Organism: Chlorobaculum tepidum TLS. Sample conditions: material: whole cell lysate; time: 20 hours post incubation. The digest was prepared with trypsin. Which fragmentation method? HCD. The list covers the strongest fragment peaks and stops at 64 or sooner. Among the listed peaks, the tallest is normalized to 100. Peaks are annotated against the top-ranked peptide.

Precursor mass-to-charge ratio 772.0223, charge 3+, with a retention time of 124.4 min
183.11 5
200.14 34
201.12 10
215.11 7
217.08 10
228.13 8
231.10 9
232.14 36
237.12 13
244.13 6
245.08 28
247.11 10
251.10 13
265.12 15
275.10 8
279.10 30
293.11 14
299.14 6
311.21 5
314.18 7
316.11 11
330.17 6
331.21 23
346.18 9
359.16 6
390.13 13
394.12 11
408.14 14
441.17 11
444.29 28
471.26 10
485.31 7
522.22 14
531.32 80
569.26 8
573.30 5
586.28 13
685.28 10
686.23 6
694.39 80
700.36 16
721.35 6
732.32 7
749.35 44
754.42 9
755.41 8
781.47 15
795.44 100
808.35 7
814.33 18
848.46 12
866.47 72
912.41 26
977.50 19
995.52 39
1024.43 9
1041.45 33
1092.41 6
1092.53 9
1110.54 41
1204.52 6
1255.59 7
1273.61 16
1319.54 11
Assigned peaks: {"y7": 795.44, "y6": 694.39, "y5": 531.32, "y8": 866.47, "b6": 749.35, "y10": 1110.54, "y9": 995.52, "y2": 232.14, "a2": 200.14, "b8": 1041.45, "internal DY": 279.10, "y4": 444.29, "internal DE": 245.08, "b7": 912.41, "y3": 331.21, "y9-H2O": 977.50, "y11": 1273.61, "internal TY": 265.12, "internal EYD": 408.14, "internal YE": 293.11, "internal KDDY": 522.22, "b5": 586.28, "internal TY-CO": 237.12, "internal EYD-H2O": 390.13, "internal YS": 251.10, "y8-H2O": 848.46, "internal DDY": 394.12, "b10": 1319.54, "internal DEA": 316.11, "internal TY-H2O": 247.11, "b4": 471.26, "internal DE-CO": 217.08, "internal SL": 201.12, "y10-H2O": 1092.53, "b8-NH3": 1024.43, "internal YE-H2O": 275.10, "b2": 228.13, "b5-NH3": 569.26, "y3-NH3": 314.18, "y11-H2O": 1255.59, "y2-NH3": 215.11, "b6-NH3": 732.32, "internal KDD": 359.16, "internal KD": 244.13, "a6": 721.35, "b9": 1204.52, "internal SL-H2O": 183.11}
Sequences that fit: {"NLKDDYYEYDEATYSLVGR": "very high"}
Elemental formula: C103H148N24O37
Monoisotopic mass: 2313.0437 Da
Matched intensity: 87%
Protein match: Ribonuclease R (rnr, Q8KF23)
Location: 671-689
Precursor neutral mass: 2313.045 Da
Residues the ladder does not order: N1-L2, K3-D4, G18-R19